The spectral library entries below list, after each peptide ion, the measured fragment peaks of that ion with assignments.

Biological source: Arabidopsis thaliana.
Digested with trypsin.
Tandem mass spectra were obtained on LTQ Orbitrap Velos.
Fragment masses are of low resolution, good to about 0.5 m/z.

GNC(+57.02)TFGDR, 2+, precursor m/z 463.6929
155.08 3 b2-NH3
172.01 11 b2
175.09 7 y1
176.08 2
187.24 2
189.12 3
190.05 3
200.08 3
202.06 4
203.01 2
204.07 3
212.12 2
213.10 2
223.09 7
224.08 4
225.18 2
226.12 2
233.09 3
234.03 2
235.13 3
240.17 3
241.11 7
243.15 2
245.04 4
246.26 3
247.25 3
290.18 11 y2
325.12 25
332.10 31 b3
342.10 21
347.18 72 y3
378.25 83 y6²⁺
400.40 81
401.23 31
409.33 81
428.21 44
430.13 39
433.25 30 b4
435.34 31 y7²⁺
436.39 35
494.25 100 y4
495.18 18 y4 iso1
508.95 12
524.72 29
537.47 19
545.04 23
562.24 12 b5-H2O
565.91 28
594.50 25
595.31 85 y5
596.30 18 y5 iso1
623.02 47
624.08 7
646.32 7
647.41 5
651.32 8
652.07 5
717.31 3
724.55 2
735.32 3 b7-NH3
737.43 3
752.35 2 b7
755.39 42 y6
756.37 13 y6 iso1
Probability correct: 0.99